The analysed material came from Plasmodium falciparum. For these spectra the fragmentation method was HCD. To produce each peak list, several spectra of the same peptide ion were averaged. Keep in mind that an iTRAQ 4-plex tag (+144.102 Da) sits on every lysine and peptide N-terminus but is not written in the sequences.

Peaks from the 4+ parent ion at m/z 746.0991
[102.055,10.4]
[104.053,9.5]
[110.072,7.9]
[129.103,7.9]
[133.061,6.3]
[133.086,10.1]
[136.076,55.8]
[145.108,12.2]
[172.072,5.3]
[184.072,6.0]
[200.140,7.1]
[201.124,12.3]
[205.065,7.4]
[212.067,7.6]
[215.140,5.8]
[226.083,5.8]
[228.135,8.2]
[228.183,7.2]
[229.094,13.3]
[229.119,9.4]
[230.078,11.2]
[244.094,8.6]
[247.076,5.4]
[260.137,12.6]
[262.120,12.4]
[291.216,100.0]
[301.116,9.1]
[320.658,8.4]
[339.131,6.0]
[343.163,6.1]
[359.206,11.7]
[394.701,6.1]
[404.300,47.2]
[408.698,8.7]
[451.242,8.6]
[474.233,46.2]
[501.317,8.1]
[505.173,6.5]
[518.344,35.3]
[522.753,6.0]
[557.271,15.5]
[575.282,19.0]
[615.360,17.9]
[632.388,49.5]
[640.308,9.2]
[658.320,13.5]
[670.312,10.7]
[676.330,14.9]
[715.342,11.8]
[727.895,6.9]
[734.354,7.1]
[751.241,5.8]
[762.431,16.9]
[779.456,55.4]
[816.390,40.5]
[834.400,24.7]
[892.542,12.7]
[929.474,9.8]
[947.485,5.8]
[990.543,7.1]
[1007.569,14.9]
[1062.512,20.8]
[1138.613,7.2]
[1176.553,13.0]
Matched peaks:
y1 +K: 291.216
y2 +L: 404.300
y3 +N: 518.344
y4 +N: 632.388
y5 +F: 779.456
y6 +I: 892.542
y7 +D: 1007.569
y8 +M: 1138.613
b1 +D: 260.137
b2 +V: 359.206
b3 +D: 474.233
b4 +T: 575.282
b5 +T: 676.330
b7 +GT: 834.400
b8 +L: 947.485
b9 +D: 1062.512
b10 +N: 1176.553
y3-NH3: 501.317
y4-NH3: 615.360
y5-NH3: 762.431
y7-NH3: 990.543
b4-H2O: 557.271
b5-H2O: 658.320
b6-H2O: 715.342
b7-H2O: 816.390
b8-H2O: 929.474
int. GN: 172.072
int. NL-CO: 200.140
int. LD-CO: 201.124
int. GM[Oxidation]: 205.065
int. TL: 215.140
int. NE-H2O: 226.083
int. NL: 228.135
int. NN: 229.094
int. LD: 229.119
int. DN: 230.078
int. NE: 244.094
int. MD: 247.076
int. FN: 262.120
int. GNE: 301.116
int. LDN: 343.163
Imm-E: 102.055
Imm-M: 104.053
Imm-Y: 136.076
tag ion: 145.108
First choice: DVDTTGTLDNYGM[Oxidation]GNEMDIFNNLK 85%; alternatively DVDTTGTLDNYGMGNEM[Oxidation]DIFNNLK 15%
Bonds covered: 17 of 23; Protein match: Serine-repeat antigen protein 5 (SERA5, Q9TY95); Taxon: Plasmodium falciparum